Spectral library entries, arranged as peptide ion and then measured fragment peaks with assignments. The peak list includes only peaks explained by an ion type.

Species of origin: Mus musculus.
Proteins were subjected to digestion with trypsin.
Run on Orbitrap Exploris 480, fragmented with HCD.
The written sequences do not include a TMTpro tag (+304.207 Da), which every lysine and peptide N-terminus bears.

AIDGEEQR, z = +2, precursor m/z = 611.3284
919.476;12 (b6)
891.482;5 (a6)
846.403;5 (y7)
790.433;19 (b5)
762.436;5 (a5)
733.316;6 (y6)
716.289;4 (y6-NH3)
661.389;10 (b4)
618.288;100 (y5)
604.367;23 (b3)
601.261;3 (y5-NH3)
489.339;8 (b2)
461.345;3 (a2)
432.223;17 (y3)
431.144;2 (internal-DGEE)
415.197;2 (y3-NH3)
376.254;15 (b1)
348.259;3 (a1)
316.116;2 (internal-GEE)
305.216;4 (tag ion)
303.180;46 (y2)
286.153;8 (y2-NH3)
285.169;3 (y2-H2O)
258.111;2 (internal-EQ)
240.100;4 (internal-EQ-H2O)
187.073;3 (internal-GE)
175.120;33 (y1)
158.094;9 (y1-NH3)
157.110;2 (y1-H2O)
How sure: 99%

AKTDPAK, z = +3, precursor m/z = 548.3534
1024.638;18 (b4)
835.491;8 (y5)
734.442;5 (y4)
619.415;100 (y3)
522.360;9 (y2)
512.822;70 (b4++)
451.323;32 (y1)
376.254;8 (b1)
348.259;3 (a1)
305.216;18 (tag ion)
How sure: 99%

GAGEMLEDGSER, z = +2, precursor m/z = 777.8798
1193.520;5 (y11)
1122.480;7 (y10)
1107.542;8 (b8)
992.515;4 (b7)
936.416;14 (y8)
863.470;6 (b6)
750.382;13 (b5)
619.342;15 (b4)
591.345;3 (a4)
563.246;12 (y5)
546.219;5 (y5-NH3)
490.297;3 (b3)
448.218;100 (y4)
433.276;5 (b2)
431.192;4 (y4-NH3)
362.238;5 (b1)
318.114;3 (internal-GEM)
305.216;8 (tag ion)
304.164;5 (y2)
287.137;5 (y2-NH3)
175.120;35 (y1)
158.094;6 (y1-NH3)
How sure: 99%

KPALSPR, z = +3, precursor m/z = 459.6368
640.382;100 (y6)
623.355;13 (y6-NH3)
553.369;22 (b5++)
544.363;8 (b5-H2O++)
509.853;16 (b4++)
453.310;30 (b3++)
369.264;33 (b1++)
369.216;11 (internal-PALS)
359.207;10 (y3)
342.180;9 (y3-NH3)
305.217;23 (tag ion)
272.174;19 (y2)
255.147;60 (y2-NH3)
175.120;54 (y1)
158.094;17 (y1-NH3)
How sure: 95%

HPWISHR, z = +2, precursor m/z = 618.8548
925.527;4 (b5)
907.518;4 (b5-H2O)
838.496;6 (b4)
810.502;5 (a4)
795.431;100 (y6)
778.404;38 (y6-NH3)
777.420;4 (y6-H2O)
725.413;9 (b3)
698.377;5 (y5)
697.417;9 (a3)
681.350;4 (y5-NH3)
621.318;13 (internal-PWISH)
610.343;5 (precursor-NH3++)
512.297;8 (y4)
495.270;7 (y4-NH3)
484.258;7 (internal-PWIS)
442.277;58 (b1)
414.281;37 (a1)
399.212;10 (y3)
397.226;8 (internal-PWI)
382.186;19 (y3-NH3)
312.180;10 (y2)
305.215;14 (tag ion)
295.153;13 (y2-NH3)
284.142;16 (internal-PW)
256.146;7 (internal-PW-CO)
225.100;14 (internal-SH)
175.120;68 (y1)
158.094;12 (y1-NH3)
How sure: 99%